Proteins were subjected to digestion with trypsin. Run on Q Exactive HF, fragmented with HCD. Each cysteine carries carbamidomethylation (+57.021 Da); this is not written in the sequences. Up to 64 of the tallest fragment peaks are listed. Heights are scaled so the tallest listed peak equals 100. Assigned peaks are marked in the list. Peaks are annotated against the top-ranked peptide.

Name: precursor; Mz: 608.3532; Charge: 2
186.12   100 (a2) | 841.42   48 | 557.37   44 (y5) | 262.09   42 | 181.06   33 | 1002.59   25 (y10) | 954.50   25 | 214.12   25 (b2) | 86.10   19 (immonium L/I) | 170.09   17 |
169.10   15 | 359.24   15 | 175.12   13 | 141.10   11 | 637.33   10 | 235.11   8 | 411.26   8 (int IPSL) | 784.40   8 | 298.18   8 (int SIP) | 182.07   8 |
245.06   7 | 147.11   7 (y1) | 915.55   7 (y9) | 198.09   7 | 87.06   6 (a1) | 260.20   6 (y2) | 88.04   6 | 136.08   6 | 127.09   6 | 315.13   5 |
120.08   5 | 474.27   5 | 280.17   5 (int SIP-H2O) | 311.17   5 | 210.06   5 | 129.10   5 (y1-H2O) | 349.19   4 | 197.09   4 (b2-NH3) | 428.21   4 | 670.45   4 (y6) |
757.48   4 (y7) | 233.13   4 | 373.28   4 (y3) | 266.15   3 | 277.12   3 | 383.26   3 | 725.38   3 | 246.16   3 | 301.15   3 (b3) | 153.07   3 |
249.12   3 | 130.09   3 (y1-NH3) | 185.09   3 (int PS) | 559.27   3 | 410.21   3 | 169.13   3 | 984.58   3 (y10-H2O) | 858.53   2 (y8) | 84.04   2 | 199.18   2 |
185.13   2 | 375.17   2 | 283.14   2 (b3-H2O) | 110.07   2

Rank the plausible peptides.
NVSGTSIPSLLK
How sure: secure, 99%
Other contenders: none in contention
Likely co-fragmented peptide: NM(ox)IGFYDLAR/2 at m/z 608.30, with y1 175.12, y2 246.16, b2 262.09, y3 359.24, b3 375.17, y4 474.27, y5 637.33, y6 784.40, y7 841.42, y8 954.50